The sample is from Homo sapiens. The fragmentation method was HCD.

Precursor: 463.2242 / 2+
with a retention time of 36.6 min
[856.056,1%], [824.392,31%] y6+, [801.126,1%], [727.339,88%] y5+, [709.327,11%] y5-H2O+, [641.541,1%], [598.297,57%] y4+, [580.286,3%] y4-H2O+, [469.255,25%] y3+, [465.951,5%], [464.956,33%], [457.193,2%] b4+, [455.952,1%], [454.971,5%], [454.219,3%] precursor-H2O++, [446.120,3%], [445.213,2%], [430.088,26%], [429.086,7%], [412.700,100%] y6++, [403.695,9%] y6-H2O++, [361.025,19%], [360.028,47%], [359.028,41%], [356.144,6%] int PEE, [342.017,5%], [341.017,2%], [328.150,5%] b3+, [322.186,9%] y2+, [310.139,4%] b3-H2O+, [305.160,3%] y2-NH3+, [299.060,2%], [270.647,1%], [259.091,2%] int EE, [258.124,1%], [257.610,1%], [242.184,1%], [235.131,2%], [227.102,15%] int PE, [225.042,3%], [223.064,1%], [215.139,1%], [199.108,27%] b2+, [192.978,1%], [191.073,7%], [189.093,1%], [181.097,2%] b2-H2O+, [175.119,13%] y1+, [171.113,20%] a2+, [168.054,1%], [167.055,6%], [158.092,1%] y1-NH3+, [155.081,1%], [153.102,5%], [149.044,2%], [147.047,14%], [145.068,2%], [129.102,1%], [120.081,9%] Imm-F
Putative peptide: TPEEFFR (prob. 0.99)
Chemical formula: C43H60N10O13
Theoretical neutral mass: 924.4341 Da
Error: -0.3 ppm
Matched intensity: 63%
Cleavages seen: 6 of 6
Protein: Kit ligand (KITLG, P21583)
Residues: 136-142
Taxon: Homo sapiens
Measured neutral mass: 924.434 Da